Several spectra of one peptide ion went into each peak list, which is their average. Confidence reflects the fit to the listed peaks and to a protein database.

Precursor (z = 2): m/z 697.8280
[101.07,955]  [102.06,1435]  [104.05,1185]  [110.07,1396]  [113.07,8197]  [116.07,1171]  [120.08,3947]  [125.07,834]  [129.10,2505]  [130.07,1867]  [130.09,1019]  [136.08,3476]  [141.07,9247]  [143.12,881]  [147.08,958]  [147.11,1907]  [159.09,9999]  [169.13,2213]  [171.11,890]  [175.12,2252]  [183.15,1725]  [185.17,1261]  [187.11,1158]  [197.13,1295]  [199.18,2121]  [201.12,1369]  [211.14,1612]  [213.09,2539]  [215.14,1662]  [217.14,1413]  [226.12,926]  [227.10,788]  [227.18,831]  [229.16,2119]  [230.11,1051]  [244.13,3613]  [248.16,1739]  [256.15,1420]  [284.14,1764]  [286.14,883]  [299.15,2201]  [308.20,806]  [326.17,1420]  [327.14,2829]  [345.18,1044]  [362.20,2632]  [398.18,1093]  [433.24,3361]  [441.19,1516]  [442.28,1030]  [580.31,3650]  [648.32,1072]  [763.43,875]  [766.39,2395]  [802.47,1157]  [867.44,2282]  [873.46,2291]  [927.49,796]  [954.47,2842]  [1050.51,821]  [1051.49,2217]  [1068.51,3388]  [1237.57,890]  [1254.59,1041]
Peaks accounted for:
* 147.11 = y1+
* 248.16 = y2+
* 362.20 = y3+
* 433.24 = y4+
* 580.31 = y5+
* 766.39 = y6+
* 867.44 = y7+
* 954.47 = y8+
* 1068.51 = y9+
* 1254.59 = y10+
* 141.07 = b1+
* 327.14 = b2+
* 441.19 = b3+
* 129.10 = y1-H2O+
* 130.09 = y1-NH3+
* 345.18 = y3-NH3+
* 1050.51 = y9-H2O+
* 1051.49 = y9-NH3+
* 1237.57 = y10-NH3+
* 113.07 = a1+
* 299.15 = a2+
* 120.08 = imm. F
* 159.09 = imm. W
Leading candidate: [+43.0058]-PWNSTWFANTK (confidence 99%)
PTMs: carbamylation on the N-terminus
Molecular formula: C65H87N17O18
Explained intensity: 55%
Cleavages seen: 10 of 10
From protein: Small ribosomal subunit protein uS3 (rpsC, P0A7V3)
Position in protein: 17-27
Residues the ladder does not order: none

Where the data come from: Sample source (organism): Escherichia coli. The experiment used HCD for fragmentation.